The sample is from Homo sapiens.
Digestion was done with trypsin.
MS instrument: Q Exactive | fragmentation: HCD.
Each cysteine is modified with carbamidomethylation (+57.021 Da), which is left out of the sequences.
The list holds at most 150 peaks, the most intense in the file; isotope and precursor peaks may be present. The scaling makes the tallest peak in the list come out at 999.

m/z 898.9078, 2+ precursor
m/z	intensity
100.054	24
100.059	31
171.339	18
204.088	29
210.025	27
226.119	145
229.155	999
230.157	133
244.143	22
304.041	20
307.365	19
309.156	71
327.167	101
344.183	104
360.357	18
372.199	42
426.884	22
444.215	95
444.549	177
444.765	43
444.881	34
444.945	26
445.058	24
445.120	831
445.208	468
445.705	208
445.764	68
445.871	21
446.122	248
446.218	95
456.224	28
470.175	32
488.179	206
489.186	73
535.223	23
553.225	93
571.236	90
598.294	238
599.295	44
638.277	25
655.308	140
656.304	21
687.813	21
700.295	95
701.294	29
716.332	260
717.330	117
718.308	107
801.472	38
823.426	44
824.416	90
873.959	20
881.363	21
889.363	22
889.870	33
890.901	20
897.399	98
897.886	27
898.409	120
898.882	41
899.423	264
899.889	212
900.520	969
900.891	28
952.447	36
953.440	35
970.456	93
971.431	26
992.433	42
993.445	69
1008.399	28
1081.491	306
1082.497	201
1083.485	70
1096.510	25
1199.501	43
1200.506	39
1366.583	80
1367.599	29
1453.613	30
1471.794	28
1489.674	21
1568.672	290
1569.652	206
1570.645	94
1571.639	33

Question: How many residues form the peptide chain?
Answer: 16 residues long.

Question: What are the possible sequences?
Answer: SRQPEPEQEPGMSDPL
P(correct): 0.99

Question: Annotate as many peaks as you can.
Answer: 229.155 (y2+), 230.157 (y2+ isotope), 244.143 (b2+), 344.183 (y3+), 372.199 (b3+), 488.179 (int PGMSD), 489.186 (int PGMSD isotope), 598.294 (b5+), 599.295 (b5+ isotope), 638.277 (int PEQEPG), 716.332 (y7+), 717.330 (y7+ isotope), 718.308 (b13-H2O++), 952.447 (b8+), 1081.491 (b9+), 1082.497 (b9+ isotope), 1366.583 (b12+), 1453.613 (b13+), 1568.672 (b14+)

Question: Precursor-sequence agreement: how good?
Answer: theoretical_mz=898.9096; error=-2.0 ppm.

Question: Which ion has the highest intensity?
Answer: m/z 229.155: y2+, the last 2 residues (PL), charge 1+.